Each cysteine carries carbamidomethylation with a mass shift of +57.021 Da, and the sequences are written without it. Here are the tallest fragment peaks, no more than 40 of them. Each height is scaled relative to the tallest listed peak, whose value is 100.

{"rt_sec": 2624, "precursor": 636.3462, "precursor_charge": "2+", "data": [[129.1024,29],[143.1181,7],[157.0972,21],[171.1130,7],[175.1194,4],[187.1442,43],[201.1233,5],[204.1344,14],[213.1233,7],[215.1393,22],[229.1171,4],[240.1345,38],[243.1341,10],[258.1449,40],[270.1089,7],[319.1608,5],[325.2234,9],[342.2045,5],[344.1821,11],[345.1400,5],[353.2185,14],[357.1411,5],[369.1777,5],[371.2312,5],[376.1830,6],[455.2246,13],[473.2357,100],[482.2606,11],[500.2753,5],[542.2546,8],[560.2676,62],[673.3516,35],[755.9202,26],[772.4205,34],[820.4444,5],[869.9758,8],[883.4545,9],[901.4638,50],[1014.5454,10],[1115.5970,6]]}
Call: GVTIEVLSPGDGK - confident, 99%
Mods: none; Explained intensity: 88%; Bond coverage: 10 of 12; Source protein: Peptidyl-prolyl cis-trans isomerase (fklB, Q0RKE4); Location: 2-14; Measured neutral mass: 1270.678 Da
Peak assignments: [(204.1344, "y2"), (319.1608, "y3"), (376.1830, "y4"), (473.2357, "y5"), (560.2676, "y6"), (673.3516, "y7"), (772.4205, "y8"), (901.4638, "y9"), (1014.5454, "y10"), (1115.5970, "y11"), (157.0972, "b2"), (258.1449, "b3"), (371.2312, "b4"), (500.2753, "b5"), (455.2246, "y5-H2O"), (542.2546, "y6-H2O"), (883.4545, "y9-H2O"), (240.1345, "b3-H2O"), (353.2185, "b4-H2O"), (482.2606, "b5-H2O"), (129.1024, "a2"), (187.1442, "int TI-CO"), (201.1233, "int VT"), (215.1393, "int TI"), (229.1171, "int EV"), (243.1341, "int IE"), (270.1089, "int PGD"), (342.2045, "int IEV"), (344.1821, "int TIE"), (357.1411, "int SPGD")]

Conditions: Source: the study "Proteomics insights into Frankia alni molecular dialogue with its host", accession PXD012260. Sampled organism(s): Frankia alni ACN14a. Sample conditions: strain: ACN14a. Cleaved with trypsin. Recorded on Q Exactive.